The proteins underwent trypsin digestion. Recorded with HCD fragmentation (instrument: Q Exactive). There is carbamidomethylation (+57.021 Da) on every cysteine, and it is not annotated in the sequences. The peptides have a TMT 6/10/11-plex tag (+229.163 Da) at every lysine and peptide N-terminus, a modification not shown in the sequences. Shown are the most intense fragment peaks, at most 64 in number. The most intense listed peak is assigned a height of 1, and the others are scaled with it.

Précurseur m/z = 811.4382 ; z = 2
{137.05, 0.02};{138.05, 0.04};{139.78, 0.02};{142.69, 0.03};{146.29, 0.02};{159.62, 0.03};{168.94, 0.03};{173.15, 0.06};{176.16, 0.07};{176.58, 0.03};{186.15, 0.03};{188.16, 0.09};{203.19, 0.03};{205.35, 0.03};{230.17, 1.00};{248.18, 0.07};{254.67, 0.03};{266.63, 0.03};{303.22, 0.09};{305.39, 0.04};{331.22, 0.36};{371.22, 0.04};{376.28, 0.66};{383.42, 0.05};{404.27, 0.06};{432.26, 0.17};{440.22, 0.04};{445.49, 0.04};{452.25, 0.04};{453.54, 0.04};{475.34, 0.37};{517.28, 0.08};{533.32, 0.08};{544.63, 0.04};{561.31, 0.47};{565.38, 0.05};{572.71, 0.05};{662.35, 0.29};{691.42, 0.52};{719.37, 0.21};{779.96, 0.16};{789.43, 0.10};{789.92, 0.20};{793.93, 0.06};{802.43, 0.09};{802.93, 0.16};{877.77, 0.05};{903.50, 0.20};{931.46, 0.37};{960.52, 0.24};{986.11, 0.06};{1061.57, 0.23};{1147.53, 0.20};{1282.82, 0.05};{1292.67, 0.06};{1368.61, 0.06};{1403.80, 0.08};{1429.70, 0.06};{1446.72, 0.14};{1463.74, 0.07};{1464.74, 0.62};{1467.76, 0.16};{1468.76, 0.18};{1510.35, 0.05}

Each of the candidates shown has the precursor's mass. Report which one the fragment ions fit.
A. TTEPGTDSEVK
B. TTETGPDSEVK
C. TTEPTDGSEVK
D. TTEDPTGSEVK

Pick B, TTETGPDSEVK. Tally of matched b and y ions: 9 for A, 14 for B, 9 for C and 9 for D.

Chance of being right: 99%
Ions assigned: whole tag 230.17, a1 303.22, b1 331.22, y1 376.28, a2 404.27, b2 432.26, y6^2 452.25, y2 475.34, a3 533.32, b3 561.31, b4 662.35, y4 691.42, b5 719.37, y5-NH3 789.43, parent-H2O^2 802.43, parent-NH3^2 802.93, y6 903.50, b7 931.46, y7 960.52, y8 1061.57, b9 1147.53